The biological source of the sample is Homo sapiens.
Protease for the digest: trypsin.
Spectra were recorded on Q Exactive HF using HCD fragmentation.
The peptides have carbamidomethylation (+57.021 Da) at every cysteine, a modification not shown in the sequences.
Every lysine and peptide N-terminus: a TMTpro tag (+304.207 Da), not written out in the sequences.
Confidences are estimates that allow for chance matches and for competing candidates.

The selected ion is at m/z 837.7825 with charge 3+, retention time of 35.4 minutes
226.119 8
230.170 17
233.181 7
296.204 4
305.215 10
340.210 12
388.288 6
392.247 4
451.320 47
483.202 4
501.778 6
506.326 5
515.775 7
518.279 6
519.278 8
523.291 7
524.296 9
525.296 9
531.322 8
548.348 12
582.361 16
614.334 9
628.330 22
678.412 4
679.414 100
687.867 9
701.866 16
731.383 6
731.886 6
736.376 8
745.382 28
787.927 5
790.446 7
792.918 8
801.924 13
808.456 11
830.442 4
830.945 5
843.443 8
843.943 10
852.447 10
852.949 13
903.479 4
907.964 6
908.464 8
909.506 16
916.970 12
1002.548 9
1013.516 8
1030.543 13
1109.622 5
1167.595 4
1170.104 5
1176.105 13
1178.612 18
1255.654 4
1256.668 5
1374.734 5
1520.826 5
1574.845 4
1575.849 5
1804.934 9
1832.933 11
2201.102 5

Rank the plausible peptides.
SRPPCQPQFSLTEPMK
ID confidence: confident
Competing matches: n/a

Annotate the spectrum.
ion	m/z
y1 +K	451.320
y2 +M	582.361
y3 +P	679.414
y3++	340.210
y4 +E	808.456
y5 +T	909.506
y7 +SL	1109.622
b1 +S	392.247
b2 +R	548.348
b6	1030.543
b6++	515.775
b8 +PQ	1255.654
b8++	628.330
b9++ +F	701.866
b10++ +S	745.382
b11++ +L	801.924
b12++ +T	852.447
b13 +E	1832.933
b13++	916.970
y4-H2O	790.446
b2-NH3	531.322
b6-NH3	1013.516
b10-H2O++	736.376
b11-H2O++	792.918
b12-H2O++	843.443
b13-H2O++	907.964
b13-NH3++	908.464
a6	1002.548
a13	1804.934
QP internal	226.119
PPCQ internal	483.202
intact tag	305.215
b12-H2O++ iso1	843.943
b12++ iso1	852.949
b8 iso1	1256.668

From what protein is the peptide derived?
BRISC and BRCA1-A complex member 1 (BABAM1, Q9NWV8), residues 218 to 233.

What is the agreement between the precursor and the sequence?
Since the calculated m/z is 837.7830, the error works out to -0.6 ppm.

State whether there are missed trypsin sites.
Zero missed sites.

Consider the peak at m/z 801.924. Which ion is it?
The m/z 801.924 peak is b11++, meaning the first 11 residues (SRPPCQPQFSL), charge 2+.